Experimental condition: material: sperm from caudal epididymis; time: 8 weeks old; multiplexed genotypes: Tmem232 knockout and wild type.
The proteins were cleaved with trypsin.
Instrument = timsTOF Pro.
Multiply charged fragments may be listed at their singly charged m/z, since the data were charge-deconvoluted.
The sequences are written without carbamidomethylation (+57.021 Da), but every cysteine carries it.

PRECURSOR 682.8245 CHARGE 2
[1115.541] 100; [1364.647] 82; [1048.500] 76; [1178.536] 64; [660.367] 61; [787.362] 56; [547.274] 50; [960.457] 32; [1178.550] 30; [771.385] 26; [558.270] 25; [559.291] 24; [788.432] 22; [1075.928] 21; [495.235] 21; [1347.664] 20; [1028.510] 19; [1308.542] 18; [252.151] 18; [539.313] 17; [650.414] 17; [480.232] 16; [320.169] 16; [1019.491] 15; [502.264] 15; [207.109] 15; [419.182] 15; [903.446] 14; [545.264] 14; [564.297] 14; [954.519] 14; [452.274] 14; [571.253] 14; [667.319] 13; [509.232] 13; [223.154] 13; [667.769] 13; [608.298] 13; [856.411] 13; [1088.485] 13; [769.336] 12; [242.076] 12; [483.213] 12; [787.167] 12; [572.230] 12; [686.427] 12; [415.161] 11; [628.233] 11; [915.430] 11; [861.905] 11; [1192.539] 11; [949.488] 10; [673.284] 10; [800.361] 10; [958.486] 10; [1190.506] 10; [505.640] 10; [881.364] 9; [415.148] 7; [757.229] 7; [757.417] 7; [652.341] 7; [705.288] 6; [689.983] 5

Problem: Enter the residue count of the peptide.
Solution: 12 residues in total.

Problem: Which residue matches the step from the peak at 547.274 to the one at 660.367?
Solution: Between the peaks lies a gap of 113.093, matching leucine or isoleucine (L/I), for which the residue mass is 113.084.

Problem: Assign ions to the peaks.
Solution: 419.182: y3+ +EDR, 547.274: y4+ +K, 660.367: y5+ +L, 788.432: y6+ +Q, 903.446: y7+ +D, 960.457: y8+ +G, 1178.550: y10+ +MS, 705.288: b7+, 771.385: y6-NH3+, 800.361: b8-H2O+, 1364.647: p+

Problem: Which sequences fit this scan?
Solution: {"SVMSGDQLKEDR": "firm"}

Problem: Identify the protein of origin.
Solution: GTPase-activating protein and VPS9 domain-containing protein 1 (Gapvd1, Q6PAR5), residues 423 to 434.

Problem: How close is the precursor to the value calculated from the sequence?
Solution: By calculation the m/z is 682.8274, which means an error of -4.2 ppm.